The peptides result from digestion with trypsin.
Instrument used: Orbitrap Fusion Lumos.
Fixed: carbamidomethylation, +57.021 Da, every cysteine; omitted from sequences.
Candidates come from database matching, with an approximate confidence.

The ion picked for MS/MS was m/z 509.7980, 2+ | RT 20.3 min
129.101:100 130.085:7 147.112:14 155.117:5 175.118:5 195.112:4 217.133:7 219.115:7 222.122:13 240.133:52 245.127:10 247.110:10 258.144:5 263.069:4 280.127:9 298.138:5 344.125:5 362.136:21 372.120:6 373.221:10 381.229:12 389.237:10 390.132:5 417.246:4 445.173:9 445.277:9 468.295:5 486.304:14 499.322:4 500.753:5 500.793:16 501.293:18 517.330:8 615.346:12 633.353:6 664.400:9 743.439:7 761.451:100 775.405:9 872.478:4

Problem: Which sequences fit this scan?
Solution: EKPFKLEK (99%)

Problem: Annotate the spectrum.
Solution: 129.101 y1-H2O, 130.085 y1-NH3, 147.112 y1, 217.133 internal PF-CO, 240.133 b2-H2O, 245.127 internal PF, 258.144 b2, 373.221 internal KPF, 381.229 y6^2+, 389.237 y3, 445.277 y7^2+, 486.304 internal PFKL, 499.322 y4-H2O, 500.793 parent-H2O^2+, 501.293 parent-H2O^2+ 13C, 517.330 y4, 615.346 internal PFKLE, 664.400 y5, 743.439 b6, 761.451 y6, 872.478 b7

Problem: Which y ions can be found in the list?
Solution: y1, y3, y4, y5, y6 and y7.

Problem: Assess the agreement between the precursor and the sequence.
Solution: From the calculated m/z, 509.8002, an error of -4.3 ppm follows.